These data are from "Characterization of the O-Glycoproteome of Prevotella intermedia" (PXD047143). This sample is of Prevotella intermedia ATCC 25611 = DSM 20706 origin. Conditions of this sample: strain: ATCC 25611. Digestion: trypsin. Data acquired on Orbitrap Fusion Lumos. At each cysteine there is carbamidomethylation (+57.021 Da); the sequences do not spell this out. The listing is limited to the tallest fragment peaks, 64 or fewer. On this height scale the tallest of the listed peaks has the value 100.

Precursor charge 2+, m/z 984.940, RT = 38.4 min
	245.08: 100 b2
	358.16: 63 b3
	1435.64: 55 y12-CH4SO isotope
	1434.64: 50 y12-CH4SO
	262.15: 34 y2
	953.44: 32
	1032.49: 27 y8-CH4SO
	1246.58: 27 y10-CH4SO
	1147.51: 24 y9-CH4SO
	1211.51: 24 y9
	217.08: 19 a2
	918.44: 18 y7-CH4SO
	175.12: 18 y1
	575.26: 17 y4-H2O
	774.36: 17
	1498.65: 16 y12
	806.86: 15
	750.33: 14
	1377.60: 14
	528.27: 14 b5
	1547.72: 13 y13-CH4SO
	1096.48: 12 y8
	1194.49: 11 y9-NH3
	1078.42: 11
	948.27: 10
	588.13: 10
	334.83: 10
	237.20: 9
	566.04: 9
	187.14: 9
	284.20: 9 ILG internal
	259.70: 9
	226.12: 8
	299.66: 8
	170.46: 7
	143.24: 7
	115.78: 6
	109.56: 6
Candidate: DEILGMVDNKNM[+15.9949]W[+15.9949]ESR 95%; or DEILGM[+15.9949]VDNKNM[+15.9949]WESR 5%
The doubt is over which residue is modified.
Modifications: oxidation on M12 and oxidation on W13
Formula: C81H129N23O30S2
Share of listed intensity explained: 72%
Stretches of unproven order: D1-E2, M6-V7, N9-E14